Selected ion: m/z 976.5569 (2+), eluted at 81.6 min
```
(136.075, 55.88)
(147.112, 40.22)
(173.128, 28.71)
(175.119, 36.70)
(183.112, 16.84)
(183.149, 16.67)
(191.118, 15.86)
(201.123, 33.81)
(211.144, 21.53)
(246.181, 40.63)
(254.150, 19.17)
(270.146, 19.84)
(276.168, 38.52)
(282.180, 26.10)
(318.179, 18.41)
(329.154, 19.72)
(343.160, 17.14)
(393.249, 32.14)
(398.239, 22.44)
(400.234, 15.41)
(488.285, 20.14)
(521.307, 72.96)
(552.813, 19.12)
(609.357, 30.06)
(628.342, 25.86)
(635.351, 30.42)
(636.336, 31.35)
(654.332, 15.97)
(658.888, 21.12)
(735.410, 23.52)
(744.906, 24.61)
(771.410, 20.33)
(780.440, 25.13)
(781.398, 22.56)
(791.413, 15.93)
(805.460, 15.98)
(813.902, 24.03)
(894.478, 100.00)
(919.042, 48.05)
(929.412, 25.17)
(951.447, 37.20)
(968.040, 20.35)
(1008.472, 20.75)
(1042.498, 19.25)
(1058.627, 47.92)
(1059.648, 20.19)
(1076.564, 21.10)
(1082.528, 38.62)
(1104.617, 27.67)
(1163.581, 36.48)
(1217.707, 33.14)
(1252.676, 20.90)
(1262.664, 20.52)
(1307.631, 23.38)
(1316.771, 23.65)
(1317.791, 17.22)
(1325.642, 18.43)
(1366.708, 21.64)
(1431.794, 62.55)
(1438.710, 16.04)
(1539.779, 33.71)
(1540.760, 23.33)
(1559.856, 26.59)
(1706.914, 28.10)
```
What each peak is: 894.478 is b8 | 521.307 is y5 | 1431.794 is b13 | 919.042 is y17^2 | 1058.627 is y10 | 246.181 is y2 | 147.112 is y1 | 1217.707 is b11 | 393.249 is y3 | 636.336 is y6 | 609.357 is b11^2 | 1706.914 is b16 | 1104.617 is b10 | 1559.856 is b15 | 780.440 is b15^2 | 744.906 is b14^2 | 1316.771 is b12 | 735.410 is y7 | 781.398 is b7 | 211.144 is int PL | 658.888 is b12^2 | 968.040 is precursor-NH3^2 | 329.154 is b3 | 552.813 is b10^2 | 343.160 is int VDGA | 183.149 is int PL-CO
Proposed peptide: DGRPLNQIPLIVDGAFVK
Estimated probability: 0.99
Other possibilities: none found
PTMs: none
Calculated monoisotopic mass: 1951.0891 Da
Share of listed intensity explained: 49%
Bond coverage: 12 of 17

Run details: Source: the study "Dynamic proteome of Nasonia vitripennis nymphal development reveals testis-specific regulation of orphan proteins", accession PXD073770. Sample source (organism): Nasonia vitripennis. Proteins were proteolysed with trypsin. Mass spectrometer: Q Exactive HF.